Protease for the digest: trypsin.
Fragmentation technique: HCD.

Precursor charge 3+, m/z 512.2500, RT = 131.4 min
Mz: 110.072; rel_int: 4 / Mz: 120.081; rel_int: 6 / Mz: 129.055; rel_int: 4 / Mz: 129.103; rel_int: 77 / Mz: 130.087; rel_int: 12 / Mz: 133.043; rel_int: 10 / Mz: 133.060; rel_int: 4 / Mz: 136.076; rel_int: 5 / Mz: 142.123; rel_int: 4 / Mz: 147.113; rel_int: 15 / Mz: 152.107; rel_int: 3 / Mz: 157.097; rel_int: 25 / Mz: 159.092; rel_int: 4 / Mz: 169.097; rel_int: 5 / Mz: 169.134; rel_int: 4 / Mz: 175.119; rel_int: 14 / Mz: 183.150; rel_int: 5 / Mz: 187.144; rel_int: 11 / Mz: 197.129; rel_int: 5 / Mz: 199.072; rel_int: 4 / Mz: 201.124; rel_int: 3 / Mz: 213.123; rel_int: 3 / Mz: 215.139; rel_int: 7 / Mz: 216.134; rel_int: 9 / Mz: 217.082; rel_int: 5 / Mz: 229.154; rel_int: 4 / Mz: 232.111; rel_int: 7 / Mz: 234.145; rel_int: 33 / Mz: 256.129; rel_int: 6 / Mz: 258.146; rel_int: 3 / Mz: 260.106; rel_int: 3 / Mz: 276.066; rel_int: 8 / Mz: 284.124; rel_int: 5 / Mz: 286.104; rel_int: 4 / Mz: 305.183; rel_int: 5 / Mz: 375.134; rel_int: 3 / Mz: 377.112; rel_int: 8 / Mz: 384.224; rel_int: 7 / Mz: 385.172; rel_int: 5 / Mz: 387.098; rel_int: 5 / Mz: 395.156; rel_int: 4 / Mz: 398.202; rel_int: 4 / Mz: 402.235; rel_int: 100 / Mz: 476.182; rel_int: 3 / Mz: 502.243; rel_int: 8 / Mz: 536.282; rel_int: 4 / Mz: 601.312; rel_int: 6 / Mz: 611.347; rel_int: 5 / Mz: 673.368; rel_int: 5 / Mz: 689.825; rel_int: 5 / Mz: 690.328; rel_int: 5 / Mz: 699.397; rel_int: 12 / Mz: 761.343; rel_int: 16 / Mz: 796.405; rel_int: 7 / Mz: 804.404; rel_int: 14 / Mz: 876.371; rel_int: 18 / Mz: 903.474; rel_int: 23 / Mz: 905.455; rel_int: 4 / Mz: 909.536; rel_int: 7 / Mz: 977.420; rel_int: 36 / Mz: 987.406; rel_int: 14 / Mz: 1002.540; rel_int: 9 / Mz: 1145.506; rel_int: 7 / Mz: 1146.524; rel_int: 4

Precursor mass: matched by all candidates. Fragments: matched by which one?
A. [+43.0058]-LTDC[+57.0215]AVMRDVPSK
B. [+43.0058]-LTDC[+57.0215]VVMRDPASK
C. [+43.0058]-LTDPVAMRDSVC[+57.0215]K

The answer is B. The b and y ion matches total 6 for A, 11 for B and 4 for C.

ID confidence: confident, 99%
Fragment annotation: 147.11 y1, 234.15 y2, 305.18 y3, 402.24 y4, 673.37 y6, 804.40 y7, 903.47 y8, 1002.54 y9, 689.83 y12++, 157.10 b1, 258.15 b2, 130.09 y1-NH3, 216.13 y2-H2O, 384.22 y4-H2O, 129.10 a1, 169.10 int. PA, 199.07 int. TD-H2O, 217.08 int. TD, 232.11 int. C[+57.0215]V-CO, 256.13 int. PAS, 260.11 int. C[+57.0215]V, 276.07 int. DC[+57.0215], 284.12 int. DPA, 375.13 int. DC[+57.0215]V, 377.11 int. TDC[+57.0215], 476.18 int. TDC[+57.0215]V, 502.24 int. VMRD, 133.04 imm(C(cam)), 690.33 y12++ isotope